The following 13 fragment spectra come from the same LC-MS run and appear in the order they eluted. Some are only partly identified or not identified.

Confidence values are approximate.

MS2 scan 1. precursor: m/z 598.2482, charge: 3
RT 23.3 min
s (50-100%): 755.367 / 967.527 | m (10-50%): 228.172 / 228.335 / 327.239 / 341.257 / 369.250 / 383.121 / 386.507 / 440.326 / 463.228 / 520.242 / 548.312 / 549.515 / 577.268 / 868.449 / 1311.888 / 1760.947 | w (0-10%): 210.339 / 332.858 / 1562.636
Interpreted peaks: nothing assigned
ID: not identified

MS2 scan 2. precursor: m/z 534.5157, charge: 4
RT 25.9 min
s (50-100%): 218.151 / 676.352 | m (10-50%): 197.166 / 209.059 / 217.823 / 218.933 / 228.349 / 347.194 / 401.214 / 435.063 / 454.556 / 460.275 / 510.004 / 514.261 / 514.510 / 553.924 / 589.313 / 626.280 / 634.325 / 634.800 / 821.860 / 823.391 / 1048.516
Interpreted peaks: 218.15 y(2) +AK, 347.19 y(3) +E, 460.28 y(4) +I, 589.31 y(5) +E, 676.35 y(6) +S, 823.39 y(7) +M[Oxidation]
ID: KIFQAHKNC[Carbamidomethyl]GQM[Oxidation]SEIEAK (strong, 90%)
Monoisotopic mass: 2134.0299 Da | Organism: Mus musculus

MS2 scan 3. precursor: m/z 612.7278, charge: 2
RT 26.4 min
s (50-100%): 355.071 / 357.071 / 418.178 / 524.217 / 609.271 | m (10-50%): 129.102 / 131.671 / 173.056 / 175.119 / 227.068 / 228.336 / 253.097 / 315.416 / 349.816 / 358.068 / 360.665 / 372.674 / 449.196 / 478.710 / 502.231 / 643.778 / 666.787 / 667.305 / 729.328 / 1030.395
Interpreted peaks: nothing assigned
ID: not identified

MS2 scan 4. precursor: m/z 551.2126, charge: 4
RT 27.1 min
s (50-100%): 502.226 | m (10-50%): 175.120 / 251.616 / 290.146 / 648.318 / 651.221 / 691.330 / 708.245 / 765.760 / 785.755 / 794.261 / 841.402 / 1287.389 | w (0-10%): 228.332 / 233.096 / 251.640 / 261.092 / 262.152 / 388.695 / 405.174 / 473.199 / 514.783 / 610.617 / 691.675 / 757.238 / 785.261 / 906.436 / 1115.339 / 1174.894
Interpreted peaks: 175.12 y(1) +R, 290.15 y(2) +D, 405.17 y(3) +D, 502.23 y(4) +P, 251.62 y(4)++, 473.20 b(5), 651.22 b(12)++, 708.25 b(13)++ +N, 765.76 b(14)++ +D, 794.26 b(15)++ +G, 757.24 b(14)-NH3++, 785.26 b(15)-H2O++, 785.76 b(15)-NH3++
ID: DGKGDAC[Carbamidomethyl]DHDDDNDGIPDDR (strong, 90%)
Monoisotopic mass: 2200.8199 Da | Organism: Mus musculus

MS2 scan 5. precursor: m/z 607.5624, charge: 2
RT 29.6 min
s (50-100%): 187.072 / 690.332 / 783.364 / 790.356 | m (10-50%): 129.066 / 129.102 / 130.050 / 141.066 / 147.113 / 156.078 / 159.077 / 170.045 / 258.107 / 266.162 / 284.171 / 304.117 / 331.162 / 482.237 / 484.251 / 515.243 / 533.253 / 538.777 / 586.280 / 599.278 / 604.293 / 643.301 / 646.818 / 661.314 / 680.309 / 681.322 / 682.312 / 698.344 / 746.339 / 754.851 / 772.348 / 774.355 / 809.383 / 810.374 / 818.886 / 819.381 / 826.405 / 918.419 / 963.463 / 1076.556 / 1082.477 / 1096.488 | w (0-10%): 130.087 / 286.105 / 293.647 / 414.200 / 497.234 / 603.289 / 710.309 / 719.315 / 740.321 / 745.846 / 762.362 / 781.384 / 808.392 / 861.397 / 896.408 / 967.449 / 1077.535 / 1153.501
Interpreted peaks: nothing assigned
ID: no peptide assigned
Part of the spectrum fits: KSDTTAGEAGESSELHQVDAEHK, charge 4, m/z 607.28; its peaks: 147.11 y(1), 284.17 y(2), 331.16 b(3), 484.25 y(4), 533.25 b(5), 599.28 y(5), 604.29 b(6), 661.31 b(7), 698.34 y(6), 790.36 b(8), 826.41 y(7), 861.40 b(9), 918.42 b(10), 963.46 y(8), 1076.56 y(9)

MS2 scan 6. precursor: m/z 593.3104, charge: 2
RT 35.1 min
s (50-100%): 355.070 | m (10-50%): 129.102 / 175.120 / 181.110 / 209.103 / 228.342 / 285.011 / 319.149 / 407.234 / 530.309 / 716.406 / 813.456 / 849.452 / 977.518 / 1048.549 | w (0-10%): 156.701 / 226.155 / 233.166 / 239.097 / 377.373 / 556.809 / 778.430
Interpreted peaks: 175.12 y(1) +R, 778.43 y(7), 849.45 y(8) +A, 977.52 y(9) +Q, 1048.55 y(10) +A, 209.10 b(2) +HA, 319.15 b(3)-H2O, 181.11 a(2)
ID: HAQANGFSVVR (strong, 90%); HAQASYRQPK (very weak, 5%)
Monoisotopic mass: 1184.6051 Da

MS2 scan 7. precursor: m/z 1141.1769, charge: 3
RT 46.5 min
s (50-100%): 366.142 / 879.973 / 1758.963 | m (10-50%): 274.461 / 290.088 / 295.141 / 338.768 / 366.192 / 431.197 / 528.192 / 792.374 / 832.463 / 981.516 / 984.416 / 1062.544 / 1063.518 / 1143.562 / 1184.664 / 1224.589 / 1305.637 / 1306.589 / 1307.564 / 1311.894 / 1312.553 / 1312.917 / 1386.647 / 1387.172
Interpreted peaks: nothing assigned
ID: unknown

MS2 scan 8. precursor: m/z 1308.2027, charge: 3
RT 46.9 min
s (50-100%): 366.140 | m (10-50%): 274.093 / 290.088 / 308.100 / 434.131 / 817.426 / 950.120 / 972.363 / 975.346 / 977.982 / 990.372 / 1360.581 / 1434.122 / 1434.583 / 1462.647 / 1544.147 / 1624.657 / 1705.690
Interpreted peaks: nothing assigned
ID: unassigned

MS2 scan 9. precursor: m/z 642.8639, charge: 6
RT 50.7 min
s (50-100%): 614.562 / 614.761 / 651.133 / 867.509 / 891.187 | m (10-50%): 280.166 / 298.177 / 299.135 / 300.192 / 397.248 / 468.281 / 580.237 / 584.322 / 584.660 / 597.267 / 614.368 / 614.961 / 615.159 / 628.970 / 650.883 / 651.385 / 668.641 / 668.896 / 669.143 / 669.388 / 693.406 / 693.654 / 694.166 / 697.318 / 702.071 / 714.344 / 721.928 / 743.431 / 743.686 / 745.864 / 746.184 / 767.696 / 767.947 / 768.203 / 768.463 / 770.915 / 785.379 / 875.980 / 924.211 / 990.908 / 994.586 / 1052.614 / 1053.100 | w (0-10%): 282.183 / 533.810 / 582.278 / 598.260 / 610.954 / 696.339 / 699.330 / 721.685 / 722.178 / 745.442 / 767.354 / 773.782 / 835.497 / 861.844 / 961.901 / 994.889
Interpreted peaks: 533.81 y(9)++, 770.92 y(15)++, 875.98 y(17)++ +PL, 584.32 y(17)+++, 1052.61 y(20)++ +PKK, 702.07 y(20)+++, 773.78 y(22)+++ +SK, 867.51 y(25)+++ +PAL, 891.19 y(26)+++ +A, 924.21 y(27)+++ +V, 961.90 y(28)+++ +L, 990.91 y(29)+++ +S, 714.34 b(7), 785.38 b(8) +A, 597.27 b(6)-H2O, 696.34 b(7)-H2O, 697.32 b(7)-NH3, 280.17 PSL-H2O internal, 282.18 PAL internal, 298.18 PSL internal, 300.19 SLV internal, 397.25 PSLV internal, 468.28 PSLVA internal, 584.66 y(17)+++ isotope
ID: QGQETAVAPSLVAPALSKPKKPLGSSTAAPQRPIATQR (strong, 90%)
Monoisotopic mass: 3851.1381 Da | Organism: Mus musculus

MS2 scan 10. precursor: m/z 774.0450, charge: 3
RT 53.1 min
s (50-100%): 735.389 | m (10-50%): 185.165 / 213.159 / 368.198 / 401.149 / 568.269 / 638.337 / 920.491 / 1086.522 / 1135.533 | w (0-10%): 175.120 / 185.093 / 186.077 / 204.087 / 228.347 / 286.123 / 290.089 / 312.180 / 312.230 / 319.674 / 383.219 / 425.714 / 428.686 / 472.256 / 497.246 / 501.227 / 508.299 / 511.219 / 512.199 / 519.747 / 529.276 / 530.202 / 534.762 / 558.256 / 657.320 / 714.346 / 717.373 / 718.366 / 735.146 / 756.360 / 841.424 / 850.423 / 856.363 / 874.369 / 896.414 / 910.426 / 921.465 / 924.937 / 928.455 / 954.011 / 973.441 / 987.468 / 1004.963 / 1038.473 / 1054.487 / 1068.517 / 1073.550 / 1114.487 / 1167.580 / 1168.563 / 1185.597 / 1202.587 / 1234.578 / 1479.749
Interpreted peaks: 175.12 y(1) +R, 312.18 y(2) +H, 383.22 y(3) +A, 638.34 y(6) +PSA, 319.67 y(6)++, 735.39 y(7) +P, 368.20 y(7)++, 850.42 y(8) +D, 425.71 y(8)++, 1038.47 y(10) +GM, 519.75 y(10)++, 1135.53 y(11) +P, 568.27 y(11)++, 1234.58 y(12) +V, 896.41 y(18)++, 924.94 y(19)++ +G, 1004.96 y(20)++ +C[Carbamidomethyl], 1054.49 y(21)++ +V, 213.16 b(2) +LV, 312.23 b(3) +V, 472.26 b(4) +C[Carbamidomethyl], 529.28 b(5) +G, 841.42 b(8) +PSQ, 928.46 b(9) +S, 1086.52 b(11) +TG, 1185.60 b(12) +V, 717.37 y(7)-H2O, 718.37 y(7)-NH3, 1068.52 b(11)-H2O, 1167.58 b(12)-H2O, 1168.56 b(12)-NH3, 185.17 a(2), 185.09 PS internal, 286.12 PGM internal, 401.15 PGMD internal, 558.26 PSQSTG internal
ID: LVVC[Carbamidomethyl]GPSQSTGVPGMDPPSAAHR (very strong, 99%)
Monoisotopic mass: 2319.1100 Da | Organism: Mus musculus

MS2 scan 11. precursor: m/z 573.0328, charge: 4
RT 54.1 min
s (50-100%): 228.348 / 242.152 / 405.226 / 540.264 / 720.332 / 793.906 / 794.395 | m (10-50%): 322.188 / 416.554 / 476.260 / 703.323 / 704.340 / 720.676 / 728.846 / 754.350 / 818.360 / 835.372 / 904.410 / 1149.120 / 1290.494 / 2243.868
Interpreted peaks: 322.19 y(2) +FR, 540.26 y(4) +AM[Oxidation], 703.32 y(5) +Y, 818.36 y(6) +D, 242.15 b(2) +IQ, 793.91 b(14)++, 405.23 y(3)-CH4SO
ID: IQLKDWNGRTSTADYAM[Oxidation]FR (strong, 90%)
Monoisotopic mass: 2288.1008 Da | Organism: Mus musculus

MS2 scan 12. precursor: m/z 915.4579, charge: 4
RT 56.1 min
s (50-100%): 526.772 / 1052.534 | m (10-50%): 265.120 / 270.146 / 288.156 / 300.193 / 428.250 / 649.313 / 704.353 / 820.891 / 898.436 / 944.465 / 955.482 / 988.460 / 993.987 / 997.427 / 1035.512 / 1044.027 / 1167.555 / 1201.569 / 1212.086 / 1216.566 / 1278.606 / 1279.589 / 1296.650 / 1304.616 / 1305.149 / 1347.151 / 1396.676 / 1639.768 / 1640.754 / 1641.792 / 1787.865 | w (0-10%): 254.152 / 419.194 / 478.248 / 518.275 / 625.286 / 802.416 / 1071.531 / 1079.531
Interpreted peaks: 428.25 y(4), 955.48 y(9), 478.25 y(9)++, 1052.53 y(10) +P, 526.77 y(10)++, 1167.56 y(11) +D, 288.16 b(3) +SVT, 1035.51 y(10)-NH3, 1278.61 y(12)-NH3, 270.15 b(3)-H2O, 704.35 b(7)-H2O, 265.12 TY internal, 300.19 TVV internal
ID: SVTYATVVFPGGDKGKIASC[Carbamidomethyl]EPVQDPPNSQTPPSK (weak, 60%); something else (weak, 40%)

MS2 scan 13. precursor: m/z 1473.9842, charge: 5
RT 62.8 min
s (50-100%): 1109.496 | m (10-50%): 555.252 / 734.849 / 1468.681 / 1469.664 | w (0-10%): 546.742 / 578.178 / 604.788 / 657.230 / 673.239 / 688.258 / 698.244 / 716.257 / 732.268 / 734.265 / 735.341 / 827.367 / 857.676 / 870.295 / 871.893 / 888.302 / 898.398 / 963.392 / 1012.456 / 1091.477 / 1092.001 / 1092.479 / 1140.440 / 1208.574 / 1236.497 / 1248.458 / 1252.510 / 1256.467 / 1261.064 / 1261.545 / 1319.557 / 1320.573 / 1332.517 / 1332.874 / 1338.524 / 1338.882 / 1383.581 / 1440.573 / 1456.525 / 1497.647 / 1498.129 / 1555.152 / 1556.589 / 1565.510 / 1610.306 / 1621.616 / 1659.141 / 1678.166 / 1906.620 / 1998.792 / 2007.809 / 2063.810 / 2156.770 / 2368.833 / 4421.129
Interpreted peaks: nothing assigned
ID: not identified

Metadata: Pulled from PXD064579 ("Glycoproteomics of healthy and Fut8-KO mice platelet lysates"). Origin (species): Mus musculus. The sample: material: platelet lysate; extract: HILIC glycopeptide enrichment of tryptic peptides. Digestion protease: trypsin. Spectra from Orbitrap Exploris 480, fragmentation method HCD.